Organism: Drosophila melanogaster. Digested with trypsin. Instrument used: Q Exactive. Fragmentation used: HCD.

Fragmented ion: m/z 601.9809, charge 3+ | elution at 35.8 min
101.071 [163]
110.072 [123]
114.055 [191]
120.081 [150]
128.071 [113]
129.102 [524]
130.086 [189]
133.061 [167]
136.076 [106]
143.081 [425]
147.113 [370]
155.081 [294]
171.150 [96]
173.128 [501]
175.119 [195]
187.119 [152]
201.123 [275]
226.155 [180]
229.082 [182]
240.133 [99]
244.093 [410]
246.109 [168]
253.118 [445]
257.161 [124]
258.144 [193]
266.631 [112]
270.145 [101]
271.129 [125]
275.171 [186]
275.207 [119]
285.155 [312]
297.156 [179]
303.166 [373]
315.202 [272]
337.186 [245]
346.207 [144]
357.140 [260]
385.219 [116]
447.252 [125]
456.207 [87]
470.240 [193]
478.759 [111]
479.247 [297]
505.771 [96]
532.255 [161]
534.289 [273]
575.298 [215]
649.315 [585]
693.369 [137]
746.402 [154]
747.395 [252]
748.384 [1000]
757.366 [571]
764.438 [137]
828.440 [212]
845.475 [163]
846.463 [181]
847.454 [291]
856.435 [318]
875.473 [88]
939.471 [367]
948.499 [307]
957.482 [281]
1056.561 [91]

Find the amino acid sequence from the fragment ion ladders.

The neutral mass of the precursor (m/z 601.9809, 3+) is 1802.921 Da.

Take water plus a proton (19.018) as the start and read the y series from the C-terminus:
y1 147.113: +128.095 = K
y2 275.171: +128.058 = Q
y3 346.207: +71.036 = A
y4 447.252: +101.045 = T
y5 534.289: +87.037 = S
y6 649.315: +115.026 = possibly D
y7 748.384: +99.069 = V
y8 847.454: +99.070 = V
y9 948.499: +101.045 = T
Spacing between the final y ion and MH+: 855.43 = a gap, not read here

Series: b; read from: N-terminus; start: a proton (1.007):
b(n) 385.219: +384.212 = a gap, not read here
b(n) 532.255: +147.036 = M(+15.99)
b(n) 757.366: +225.111 = perhaps P + Q (order unknown)
b(n) 856.435: +99.069 = V
b(n) 957.482: +101.047 = T

These steps get as far as [384.212]M[+15.9949][225.111]VTVV[115.026]STAQK, leaving the gaps open.

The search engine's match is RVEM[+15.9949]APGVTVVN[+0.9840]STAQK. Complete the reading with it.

Gap 384.212 -> RVE (384.212)
Gap 225.111 -> APG (225.111)
Gap 115.026 -> N[+0.9840] (115.027)
Calculated mass 1802.920 Da; observed 1802.921 Da.

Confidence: confident, 99%
Labelled peaks: 147.113 = y1, 275.171 = y2, 346.207 = y3, 447.252 = y4, 534.289 = y5, 649.315 = y6, 748.384 = y7, 847.454 = y8, 948.499 = y9, 385.219 = b3, 532.255 = b4, 266.631 = b4^2, 757.366 = b7, 856.435 = b8, 957.482 = b9, 479.247 = b9^2, 129.102 = y1-H2O, 130.086 = y1-NH3, 257.161 = y2-H2O, 258.144 = y2-NH3, 120.081 = b2-NH3^2, 693.369 = b7-CH4SO, 939.471 = b9-H2O, 470.240 = b9-H2O^2, 828.440 = a8, 155.081 = internal PG, 173.128 = internal VT-CO, 201.123 = internal VT, 101.071 = Imm-Q